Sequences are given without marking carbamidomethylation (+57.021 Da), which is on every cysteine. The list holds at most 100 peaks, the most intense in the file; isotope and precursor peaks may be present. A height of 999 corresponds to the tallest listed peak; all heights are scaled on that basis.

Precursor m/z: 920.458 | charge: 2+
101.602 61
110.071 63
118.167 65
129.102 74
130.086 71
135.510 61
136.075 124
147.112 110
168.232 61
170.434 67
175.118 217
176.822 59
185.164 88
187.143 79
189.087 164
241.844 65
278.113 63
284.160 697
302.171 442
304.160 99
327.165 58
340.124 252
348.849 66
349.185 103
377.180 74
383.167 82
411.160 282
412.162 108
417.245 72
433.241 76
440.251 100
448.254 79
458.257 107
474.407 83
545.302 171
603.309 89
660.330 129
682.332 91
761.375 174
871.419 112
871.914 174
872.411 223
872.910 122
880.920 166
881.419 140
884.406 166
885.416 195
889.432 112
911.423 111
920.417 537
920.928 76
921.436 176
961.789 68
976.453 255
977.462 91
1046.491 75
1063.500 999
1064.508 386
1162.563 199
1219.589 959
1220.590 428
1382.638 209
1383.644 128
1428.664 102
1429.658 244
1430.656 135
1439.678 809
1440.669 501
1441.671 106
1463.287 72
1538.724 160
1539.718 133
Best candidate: STIVGYGVSSQTDQIER
Probability correct: 99%
Explained intensity: 58%
Precursor neutral mass: 1838.901 Da
Residues the ladder does not order: S1-T2
Interpreted peaks: y9 at 1063.500, y11 at 1219.589, y13 at 1439.678, b3-18 at 284.160, b3 at 302.171, y11 isotope at 1220.590, y9 isotope at 1064.508, y7-17 at 872.411, y1 at 175.118, y12 at 1382.638, y10 at 1162.563, y6 at 761.375, y4 at 545.302, b2 at 189.087, y14 at 1538.724, y14 isotope at 1539.718, y5 at 660.330, y12 isotope at 1383.644, immonium Y at 136.075, y7 at 889.432, y7-18 at 871.419, b5 at 458.257, b5-18 at 440.251, y2 at 304.160, b6-18 at 603.309, internal IVGY at 433.241, internal VGYG at 377.180, y3 at 417.245, internal GYG at 278.113

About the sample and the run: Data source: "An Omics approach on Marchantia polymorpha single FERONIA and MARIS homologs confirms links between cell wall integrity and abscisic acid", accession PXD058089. Source organism: Marchantia polymorpha. Sample conditions: run type: fraction series; material: thallus with rhizoids; pooled conditions: Tak-1, Tak-2, Mpfer-1, Mpmri-1; extract: strong cation exchange fractionation; fraction: SCX fraction 5. Digestion protease: trypsin. The spectra come from Q Exactive Plus, and fragmentation was by HCD.